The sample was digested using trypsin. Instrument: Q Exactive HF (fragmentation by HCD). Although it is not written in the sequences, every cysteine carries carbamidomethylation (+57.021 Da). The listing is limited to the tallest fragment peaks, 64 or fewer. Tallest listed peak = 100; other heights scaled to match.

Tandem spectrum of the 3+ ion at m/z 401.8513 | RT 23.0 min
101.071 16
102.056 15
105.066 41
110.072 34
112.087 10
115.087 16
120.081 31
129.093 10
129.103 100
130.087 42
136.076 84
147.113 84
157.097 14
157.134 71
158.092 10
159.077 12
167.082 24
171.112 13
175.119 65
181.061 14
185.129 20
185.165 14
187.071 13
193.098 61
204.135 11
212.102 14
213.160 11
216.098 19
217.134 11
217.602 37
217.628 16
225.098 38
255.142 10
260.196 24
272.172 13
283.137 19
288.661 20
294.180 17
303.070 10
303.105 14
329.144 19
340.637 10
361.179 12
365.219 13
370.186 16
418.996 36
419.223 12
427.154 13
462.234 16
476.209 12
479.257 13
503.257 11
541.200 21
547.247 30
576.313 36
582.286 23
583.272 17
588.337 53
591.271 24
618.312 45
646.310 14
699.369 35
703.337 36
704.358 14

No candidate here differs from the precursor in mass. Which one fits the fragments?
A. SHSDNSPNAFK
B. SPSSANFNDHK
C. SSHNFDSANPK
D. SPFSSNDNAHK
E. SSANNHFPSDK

A: SHSDNSPNAFK. b and y ions matched in the spectrum: 9 for A, 1 for B, 1 for C, 1 for D and 1 for E.

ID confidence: high
Ion assignments:
129.10: y(1)-H2O
147.11: y(1)
130.09: y(1)-NH3
225.10: b(2)
576.31: y(5)
110.07: immonium H
120.08: immonium F
541.20: b(5)
288.66: y(5)^2+
283.14: internal PNA
294.18: y(2)
462.23: y(4)-NH3
646.31: y(6)-NH3
427.15: b(4)
365.22: y(3)
479.26: y(4)